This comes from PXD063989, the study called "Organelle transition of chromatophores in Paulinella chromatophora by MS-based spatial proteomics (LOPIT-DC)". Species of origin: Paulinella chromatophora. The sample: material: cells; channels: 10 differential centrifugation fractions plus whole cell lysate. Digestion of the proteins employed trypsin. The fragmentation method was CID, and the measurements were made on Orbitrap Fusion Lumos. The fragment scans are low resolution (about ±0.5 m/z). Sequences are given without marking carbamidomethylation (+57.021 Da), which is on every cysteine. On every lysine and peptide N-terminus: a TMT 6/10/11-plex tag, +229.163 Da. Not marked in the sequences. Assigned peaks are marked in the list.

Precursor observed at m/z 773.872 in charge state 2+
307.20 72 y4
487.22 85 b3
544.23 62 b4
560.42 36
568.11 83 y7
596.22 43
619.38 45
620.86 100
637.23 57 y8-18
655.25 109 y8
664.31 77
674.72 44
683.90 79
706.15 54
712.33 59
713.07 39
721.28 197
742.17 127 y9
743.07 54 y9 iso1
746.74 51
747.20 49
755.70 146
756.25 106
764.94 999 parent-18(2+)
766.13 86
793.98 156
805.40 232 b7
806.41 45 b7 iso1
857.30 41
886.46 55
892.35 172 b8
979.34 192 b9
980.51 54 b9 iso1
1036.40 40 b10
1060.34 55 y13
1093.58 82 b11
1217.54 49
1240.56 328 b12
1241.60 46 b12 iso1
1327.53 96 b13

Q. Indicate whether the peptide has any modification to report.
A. No modifications to list.

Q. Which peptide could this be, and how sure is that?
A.
- GSLGGGFSSGGFSGGS - very high

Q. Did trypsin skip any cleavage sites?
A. Missed cleavages: none.

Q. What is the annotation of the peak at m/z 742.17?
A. The peak at m/z 742.17 is assigned to y9, which represents the last 9 residues (SSGGFSGGS), charge 1+.

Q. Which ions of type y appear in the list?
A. y4, y7, y8, y9 and y13.